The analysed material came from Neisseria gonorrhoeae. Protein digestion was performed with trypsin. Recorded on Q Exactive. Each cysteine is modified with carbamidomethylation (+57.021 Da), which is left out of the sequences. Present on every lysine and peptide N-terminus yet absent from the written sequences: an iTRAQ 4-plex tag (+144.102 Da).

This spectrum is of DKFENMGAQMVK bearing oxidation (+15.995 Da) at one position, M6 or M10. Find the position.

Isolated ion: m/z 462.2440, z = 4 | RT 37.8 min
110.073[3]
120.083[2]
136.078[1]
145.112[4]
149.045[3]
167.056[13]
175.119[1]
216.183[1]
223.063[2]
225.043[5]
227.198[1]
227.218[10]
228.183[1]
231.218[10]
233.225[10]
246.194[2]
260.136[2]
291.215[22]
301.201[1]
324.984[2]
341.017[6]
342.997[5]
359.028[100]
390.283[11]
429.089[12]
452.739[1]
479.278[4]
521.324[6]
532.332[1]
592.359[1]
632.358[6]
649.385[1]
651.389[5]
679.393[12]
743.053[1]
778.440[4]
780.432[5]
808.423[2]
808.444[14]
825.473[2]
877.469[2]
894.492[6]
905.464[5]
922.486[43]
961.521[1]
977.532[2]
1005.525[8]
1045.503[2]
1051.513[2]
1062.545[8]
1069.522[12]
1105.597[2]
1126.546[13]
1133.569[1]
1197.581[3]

The fragment evidence, y3+ at 521.324, b6+ at 1069.522 and b7+ at 1126.546, agrees with M6 but not with M10. The site is M6, and the peptide is written DKFENM(ox)GAQMVK.

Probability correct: 99%
Interpreted peaks:
120.083: Imm-F
260.136: b1+
291.215: y1+
390.283: y2+
452.739: b5-H2O++
521.324: y3+
532.332: b2+
632.358: y4-NH3+
649.385: y4+
808.444: b4+
894.492: a5+
905.464: b5-NH3+
922.486: b5+
1005.525: b6-CH4SO+
1051.513: b6-H2O+
1062.545: b7-CH4SO+
1069.522: b6+
1126.546: b7+
1197.581: b8+